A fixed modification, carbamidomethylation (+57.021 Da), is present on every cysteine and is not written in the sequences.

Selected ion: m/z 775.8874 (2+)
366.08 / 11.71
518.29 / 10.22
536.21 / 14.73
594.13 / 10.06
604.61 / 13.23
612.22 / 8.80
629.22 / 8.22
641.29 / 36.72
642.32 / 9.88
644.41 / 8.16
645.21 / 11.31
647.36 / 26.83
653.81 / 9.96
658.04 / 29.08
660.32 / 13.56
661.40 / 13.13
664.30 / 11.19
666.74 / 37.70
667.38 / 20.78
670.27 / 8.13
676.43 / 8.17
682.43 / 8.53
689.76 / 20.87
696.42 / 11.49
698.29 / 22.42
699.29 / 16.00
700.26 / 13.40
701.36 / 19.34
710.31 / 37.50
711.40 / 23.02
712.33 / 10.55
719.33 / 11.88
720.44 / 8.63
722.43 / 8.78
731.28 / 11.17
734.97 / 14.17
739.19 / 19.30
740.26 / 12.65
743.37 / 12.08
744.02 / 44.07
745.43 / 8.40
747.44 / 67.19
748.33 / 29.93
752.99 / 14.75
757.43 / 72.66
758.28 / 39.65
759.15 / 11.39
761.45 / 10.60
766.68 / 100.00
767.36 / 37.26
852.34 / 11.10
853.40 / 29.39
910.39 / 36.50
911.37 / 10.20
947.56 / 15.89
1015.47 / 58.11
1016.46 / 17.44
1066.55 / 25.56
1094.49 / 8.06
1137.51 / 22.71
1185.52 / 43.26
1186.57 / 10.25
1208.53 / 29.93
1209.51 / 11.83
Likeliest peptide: GDGIAARGPGYGIM(+15.99)SI
Reliability: confident, 99%
PTMs: oxidation on M14
Formula: C66H107N19O22S
Theoretical neutral mass: 1549.7559 Da
Precursor mass error: +2.8 ppm
Share of listed intensity explained: 48%
Specificity: one end was not made by the enzyme
Stretches of unproven order: D2-I4, P9-G10, G12-I13
Peak identities:
y3	366.08
y5	536.21
b7	641.29
b7 13C	642.32
b14^2	666.74
b8	698.29
y6	699.29
b15^2	710.31
y15^2	747.44
p-H2O^2	766.68
b10	852.34
y8	853.40
y9	910.39
y9 13C	911.37
b11	1015.47
b11 13C	1016.46
y10	1066.55
y11	1137.51
b13	1185.52
b13 13C	1186.57
y12	1208.53
y12 13C	1209.51

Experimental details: Spectra were recorded on Orbitrap Fusion ETD using CID fragmentation. MS2 resolution: low (0.5 m/z tolerance). Material: synthetic peptides.